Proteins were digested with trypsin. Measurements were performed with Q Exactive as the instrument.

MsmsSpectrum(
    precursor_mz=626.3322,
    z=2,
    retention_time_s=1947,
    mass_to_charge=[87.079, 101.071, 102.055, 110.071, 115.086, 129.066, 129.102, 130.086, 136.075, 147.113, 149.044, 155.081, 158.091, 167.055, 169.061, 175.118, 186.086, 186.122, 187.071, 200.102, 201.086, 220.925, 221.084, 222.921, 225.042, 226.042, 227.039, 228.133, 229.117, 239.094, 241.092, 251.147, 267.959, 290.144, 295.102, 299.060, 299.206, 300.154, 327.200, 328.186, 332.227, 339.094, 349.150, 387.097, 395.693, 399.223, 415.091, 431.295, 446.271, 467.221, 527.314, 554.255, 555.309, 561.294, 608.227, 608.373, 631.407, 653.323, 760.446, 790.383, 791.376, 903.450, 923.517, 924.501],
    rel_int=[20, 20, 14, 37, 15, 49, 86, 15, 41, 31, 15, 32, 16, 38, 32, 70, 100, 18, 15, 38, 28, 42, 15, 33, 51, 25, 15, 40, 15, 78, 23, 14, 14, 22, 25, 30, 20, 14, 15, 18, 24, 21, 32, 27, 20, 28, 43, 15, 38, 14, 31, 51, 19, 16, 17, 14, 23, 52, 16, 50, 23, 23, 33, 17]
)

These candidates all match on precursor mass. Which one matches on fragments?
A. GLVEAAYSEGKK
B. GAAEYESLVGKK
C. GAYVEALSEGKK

Answer: B

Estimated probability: 0.99
Peak annotations:
y_1-H2O 129.102
b_2 129.066
Imm-Y 136.075
b_3 200.102
y_8 923.517
y_1 147.113
y_3 332.227
y_6 631.407
a_2 101.071
y_7 760.446
y_1-NH3 130.086
y_4 431.295
Imm-E 102.055
Another precursor seems to contribute: GQYLHVSYER [z=2] - y_1 175.118, b_2 186.086, b_3 349.150, y_3 467.221, y_4 554.255, y_5 653.323, y_6 790.383